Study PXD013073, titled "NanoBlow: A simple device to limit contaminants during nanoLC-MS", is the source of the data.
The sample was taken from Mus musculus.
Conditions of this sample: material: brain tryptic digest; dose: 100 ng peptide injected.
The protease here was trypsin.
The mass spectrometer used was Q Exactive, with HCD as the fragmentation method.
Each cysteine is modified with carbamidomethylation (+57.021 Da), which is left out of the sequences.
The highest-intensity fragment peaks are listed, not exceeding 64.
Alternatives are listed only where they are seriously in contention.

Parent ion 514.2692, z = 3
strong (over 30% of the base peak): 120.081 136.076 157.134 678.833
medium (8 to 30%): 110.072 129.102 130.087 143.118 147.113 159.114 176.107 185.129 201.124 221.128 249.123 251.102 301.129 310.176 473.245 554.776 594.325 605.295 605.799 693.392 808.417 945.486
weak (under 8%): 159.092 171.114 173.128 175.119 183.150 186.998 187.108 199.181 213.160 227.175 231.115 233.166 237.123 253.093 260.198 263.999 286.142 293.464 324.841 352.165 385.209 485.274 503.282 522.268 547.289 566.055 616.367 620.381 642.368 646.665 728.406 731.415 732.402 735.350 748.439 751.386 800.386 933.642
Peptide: AIFTYHDVGLNYK
Chance of being right: 99%
Chemical formula: C73H105N17O20; Monoisotopic mass: 1539.7722 Da; Matched intensity: 64%; Cleavages seen: 9 of 12; Precursor neutral mass: 1539.786 Da; Specificity: one end was not made by the enzyme; Stretches of unproven order: A1-I2, G9-N11
Marked peaks: immonium H (110.072) | immonium F (120.081) | y1-H2O (129.102) | y1-NH3 (130.087) | immonium Y (136.076) | int. GL-CO (143.118) | y1 (147.113) | a2 (157.134) | int. GL (171.114) | b2 (185.129) | int. FT-CO (221.128) | int. FT (249.123) | int. HD (253.093) | int. YH (301.129) | y2 (310.176) | int. HDV (352.165) | int. DVGL (385.209) | y8²⁺ (473.245) | y9²⁺ (554.776) | y5 (594.325) | y10²⁺ (605.295) | y11²⁺ (678.833) | y6 (693.392) | y7 (808.417) | y8 (945.486)